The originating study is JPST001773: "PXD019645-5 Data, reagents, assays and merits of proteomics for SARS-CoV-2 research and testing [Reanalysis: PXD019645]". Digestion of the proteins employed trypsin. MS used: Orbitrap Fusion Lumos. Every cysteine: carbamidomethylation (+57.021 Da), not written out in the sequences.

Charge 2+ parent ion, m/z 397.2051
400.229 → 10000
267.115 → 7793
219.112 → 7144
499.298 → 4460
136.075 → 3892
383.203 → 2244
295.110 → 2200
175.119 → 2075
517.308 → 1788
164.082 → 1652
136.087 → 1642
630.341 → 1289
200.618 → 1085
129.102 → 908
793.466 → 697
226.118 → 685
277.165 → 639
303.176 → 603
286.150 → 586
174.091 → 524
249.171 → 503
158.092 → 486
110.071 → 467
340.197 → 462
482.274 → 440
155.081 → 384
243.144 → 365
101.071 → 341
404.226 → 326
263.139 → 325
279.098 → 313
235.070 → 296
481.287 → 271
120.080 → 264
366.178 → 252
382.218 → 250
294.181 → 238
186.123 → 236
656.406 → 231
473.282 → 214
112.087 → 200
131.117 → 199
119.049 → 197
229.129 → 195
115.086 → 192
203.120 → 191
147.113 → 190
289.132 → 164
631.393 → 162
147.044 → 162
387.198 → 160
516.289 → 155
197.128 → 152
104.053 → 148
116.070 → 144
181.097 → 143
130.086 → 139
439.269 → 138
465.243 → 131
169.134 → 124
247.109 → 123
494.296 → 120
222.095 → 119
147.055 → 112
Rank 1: YMVPGAR
Probability: 99%
Elemental formula: C35H56N10O9S
Calculated mass: 792.3952 Da
Error: +0.5 ppm
Matched intensity: 63%
Precursor neutral mass: 792.396 Da
Residues whose order the peaks leave open: G5-A6
Annotated peaks: {"immonium M": 104.053, "immonium R-NH3": 112.087, "immonium Y": 136.075, "internal PG": 155.081, "y1-NH3": 158.092, "internal VP-CO": 169.134, "y1": 175.119, "internal VP": 197.128, "y4(2+)": 200.618, "internal PGA": 226.118, "y2-NH3": 229.129, "a2": 267.115, "y3-NH3": 286.150, "b2": 295.110, "y3": 303.176, "y4-H2O": 382.218, "y4-NH3": 383.203, "y4": 400.229, "y5-NH3": 482.274, "y5": 499.298, "y6": 630.341}